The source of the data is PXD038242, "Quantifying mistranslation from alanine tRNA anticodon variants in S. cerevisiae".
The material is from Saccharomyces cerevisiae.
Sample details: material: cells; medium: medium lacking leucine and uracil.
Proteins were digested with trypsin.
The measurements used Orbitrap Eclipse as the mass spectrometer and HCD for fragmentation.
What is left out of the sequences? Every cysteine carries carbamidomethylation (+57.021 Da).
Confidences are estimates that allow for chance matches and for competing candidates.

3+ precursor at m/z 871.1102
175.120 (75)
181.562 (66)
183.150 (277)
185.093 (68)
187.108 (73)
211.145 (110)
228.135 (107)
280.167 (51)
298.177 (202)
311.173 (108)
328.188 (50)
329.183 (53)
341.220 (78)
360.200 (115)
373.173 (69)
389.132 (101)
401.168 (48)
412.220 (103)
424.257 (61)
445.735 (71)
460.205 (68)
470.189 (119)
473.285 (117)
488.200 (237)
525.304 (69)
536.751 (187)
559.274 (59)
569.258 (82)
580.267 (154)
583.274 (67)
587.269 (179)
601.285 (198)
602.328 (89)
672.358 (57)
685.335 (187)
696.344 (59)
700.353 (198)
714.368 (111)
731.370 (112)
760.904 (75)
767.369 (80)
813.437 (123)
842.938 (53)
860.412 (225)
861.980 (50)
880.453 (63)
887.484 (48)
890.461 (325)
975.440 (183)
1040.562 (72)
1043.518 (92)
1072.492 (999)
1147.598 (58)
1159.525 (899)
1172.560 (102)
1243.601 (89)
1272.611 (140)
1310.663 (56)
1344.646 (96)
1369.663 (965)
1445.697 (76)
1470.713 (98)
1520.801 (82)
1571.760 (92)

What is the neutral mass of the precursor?
Mass (neutral) 2610.309 Da, computed as (m/z − 1.00728) × 3.

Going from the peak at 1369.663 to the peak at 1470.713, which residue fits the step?
Taking the difference yields 101.050, in agreement with threonine (T), residue mass 101.048.

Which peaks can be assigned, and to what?
y1: 175.120
y3: 360.200
y4: 473.285
y5: 602.328
y6: 731.370
y7: 860.412
y8: 975.440
y9: 1072.492
y9^2+: 536.751
y10: 1159.525
y10^2+: 580.267
y11: 1272.611
y12: 1369.663
y12^2+: 685.335
y13: 1470.713
y14: 1571.760
b2: 187.108
b4: 373.173
b5: 488.200
b6: 587.269
b7: 700.353
b8: 813.437
b10: 1040.562
b5-H2O: 470.189
b6-H2O: 569.258
a5: 460.205
a6: 559.274
a7: 672.358
int PI-CO: 183.150
int SP: 185.093
int PI: 211.145
int GK(ac): 228.135
int PIS-H2O: 280.167
int PIS: 298.177
int GK(ac)T-H2O: 311.173
int DVI: 328.188
int GK(ac)T: 329.183
int IGK(ac): 341.220
int SGED: 389.132
int GEDV: 401.168

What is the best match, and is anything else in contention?
VSGEDVIIGK(ac)TTPISPDEEELGQR (firm)

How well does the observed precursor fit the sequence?
The calculated m/z equals 871.1081; accordingly, the error equals +2.4 ppm.